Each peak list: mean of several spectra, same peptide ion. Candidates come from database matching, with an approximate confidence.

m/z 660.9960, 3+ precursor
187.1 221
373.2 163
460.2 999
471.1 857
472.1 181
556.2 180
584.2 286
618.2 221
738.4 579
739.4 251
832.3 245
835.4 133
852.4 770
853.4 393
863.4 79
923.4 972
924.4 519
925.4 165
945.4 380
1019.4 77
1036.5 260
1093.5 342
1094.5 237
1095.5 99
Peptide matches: {"VDFPEEDLIANFMSVVR": "90%"}
Molecular formula: C89H137N21O28S; Monoisotopic mass: 1979.9663 Da; Matched intensity: 71%; Order not fixed by the main ion series: V1-D7, F12-M13, V15-R17
Assignments:
* 187.1 = a2 or y3^2
* 373.2 = y3
* 460.2 = y4
* 556.2 = b10-H2O^2
* 738.4 = y6
* 739.4 = y6+i
* 832.3 = b7
* 835.4 = y7-NH3
* 852.4 = y7
* 853.4 = y7+i
* 923.4 = y8
* 924.4 = y8+i
* 945.4 = b8
* 1019.4 = y9-NH3
* 1036.5 = y9

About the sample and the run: Taxon: Zea mays. The peptide ions were fragmented by HCD. The fragment scans are low resolution (about ±0.5 m/z).